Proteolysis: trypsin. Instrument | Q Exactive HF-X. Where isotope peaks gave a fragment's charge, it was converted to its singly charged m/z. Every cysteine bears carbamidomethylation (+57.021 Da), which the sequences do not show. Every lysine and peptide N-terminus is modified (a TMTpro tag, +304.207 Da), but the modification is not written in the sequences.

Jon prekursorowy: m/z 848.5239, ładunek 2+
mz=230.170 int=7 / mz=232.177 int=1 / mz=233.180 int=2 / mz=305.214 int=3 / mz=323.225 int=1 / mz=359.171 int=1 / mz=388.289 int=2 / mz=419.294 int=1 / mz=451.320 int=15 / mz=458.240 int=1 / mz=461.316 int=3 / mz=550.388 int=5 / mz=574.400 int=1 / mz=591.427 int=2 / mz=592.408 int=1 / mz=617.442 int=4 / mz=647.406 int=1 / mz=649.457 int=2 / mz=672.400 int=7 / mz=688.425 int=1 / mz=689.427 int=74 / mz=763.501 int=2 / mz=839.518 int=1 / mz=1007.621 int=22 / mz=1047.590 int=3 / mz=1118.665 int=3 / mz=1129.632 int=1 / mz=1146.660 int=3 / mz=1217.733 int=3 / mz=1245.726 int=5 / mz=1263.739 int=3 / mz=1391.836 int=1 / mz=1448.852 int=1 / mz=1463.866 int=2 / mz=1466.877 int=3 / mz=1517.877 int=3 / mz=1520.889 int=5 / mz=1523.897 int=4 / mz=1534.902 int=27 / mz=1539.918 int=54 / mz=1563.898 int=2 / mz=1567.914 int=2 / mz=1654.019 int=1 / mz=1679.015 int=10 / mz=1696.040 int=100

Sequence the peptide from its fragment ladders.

Converting the precursor at m/z 848.5239 (2+) to neutral mass gives 1695.033 Da.

y ladder, starting at 19.018 for water plus a proton, read from the C-terminus:
y1 451.320: +432.302 = K(+304.21)
y2 550.388: +99.068 = V
y3 649.457: +99.069 = V
y4 763.501: +114.044 = N
y6 1007.621: +244.120 = a gap, perhaps F + P, or L/I + M
What is left from the last y ion to MH+: 688.42 = a stretch that the mass alone does not identify

From a start of one proton (1.007), the b ions read from the N-terminal end:
b1 461.316: +460.309 = R with the terminal +304.21
b2 574.400: +113.084 = L/I
b3 689.427: +115.027 = D
b(n) 1047.590: +358.163 = a stretch that the mass alone does not identify
b(n) 1146.660: +99.070 = V
b(n) 1245.726: +99.066 = V
MH+ minus water minus the last b ion: 432.30 = K(+304.21)

Result: RLD<244.120>NVVK, incomplete where a mass is shown. Leu and Ile weigh the same, so both are written L.

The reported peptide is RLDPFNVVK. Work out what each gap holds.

244.120 = PF (calculated 244.121)
The whole peptide comes to 1695.033 Da, against 1695.033 measured.

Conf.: 0.99
Labelled peaks: 451.32 -> y1, 550.39 -> y2, 649.46 -> y3, 763.50 -> y4, 1007.62 -> y6, 461.32 -> b1, 574.40 -> b2, 689.43 -> b3, 1047.59 -> b6, 1146.66 -> b7, 1245.73 -> b8, 1217.73 -> y8-H2O, 672.40 -> b3-NH3, 1129.63 -> b7-NH3, 1118.67 -> a7, 839.52 -> parent-H2O++, 1696.04 -> parent, 359.17 -> internal PFN, 458.24 -> internal PFNV, 305.21 -> cleaved tag